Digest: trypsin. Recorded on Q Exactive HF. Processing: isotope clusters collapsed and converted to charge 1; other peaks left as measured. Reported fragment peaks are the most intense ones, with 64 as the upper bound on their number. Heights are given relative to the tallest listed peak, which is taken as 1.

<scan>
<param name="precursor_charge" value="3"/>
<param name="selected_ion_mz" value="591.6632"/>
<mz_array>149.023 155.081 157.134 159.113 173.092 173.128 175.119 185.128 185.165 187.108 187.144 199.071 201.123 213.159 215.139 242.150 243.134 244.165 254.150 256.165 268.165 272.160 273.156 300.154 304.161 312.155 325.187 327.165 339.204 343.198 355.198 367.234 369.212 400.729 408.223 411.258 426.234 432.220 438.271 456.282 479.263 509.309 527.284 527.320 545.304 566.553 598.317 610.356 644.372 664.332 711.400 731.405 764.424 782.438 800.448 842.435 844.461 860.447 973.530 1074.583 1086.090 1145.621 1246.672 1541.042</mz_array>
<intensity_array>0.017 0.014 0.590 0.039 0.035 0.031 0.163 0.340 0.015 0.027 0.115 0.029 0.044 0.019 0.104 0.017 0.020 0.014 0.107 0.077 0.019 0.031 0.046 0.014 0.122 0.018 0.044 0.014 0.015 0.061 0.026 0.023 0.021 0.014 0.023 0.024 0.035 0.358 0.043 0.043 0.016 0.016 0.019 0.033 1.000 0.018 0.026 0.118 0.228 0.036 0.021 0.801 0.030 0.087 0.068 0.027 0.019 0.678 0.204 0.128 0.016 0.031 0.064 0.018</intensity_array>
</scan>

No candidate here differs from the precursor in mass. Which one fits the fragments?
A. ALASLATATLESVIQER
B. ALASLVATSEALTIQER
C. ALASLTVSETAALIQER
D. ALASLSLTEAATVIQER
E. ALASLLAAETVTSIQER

Pick A, ALASLATATLESVIQER. The number of matched b and y ions is 18 for A, 9 for B, 12 for C, 10 for D and 9 for E.

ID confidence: 99%
Marked peaks: 175.12 is y1; 304.16 is y2; 432.22 is y3; 545.30 is y4; 273.16 is y4²⁺; 644.37 is y5; 731.41 is y6; 860.45 is y7; 973.53 is y8; 1074.58 is y9; 1145.62 is y10; 1246.67 is y11; 185.13 is b2; 256.17 is b3; 343.20 is b4; 456.28 is b5; 527.32 is b6; 800.45 is b9; 842.44 is y7-H2O; 325.19 is b4-H2O; 438.27 is b5-H2O; 509.31 is b6-H2O; 610.36 is b7-H2O; 782.44 is b9-H2O; 157.13 is a2; 155.08 is AT-H2O internal; 159.11 is SV-CO internal; 173.09 is AT internal; 173.13 is SL-CO internal; 185.17 is VI-CO internal; 187.11 is SV internal; 187.14 is TL-CO internal; 201.12 is SL internal; 213.16 is VI internal; 215.14 is TL internal; 242.15 is IQ internal; 243.13 is LE internal; 254.15 is LAS-H2O internal; 272.16 is LAS internal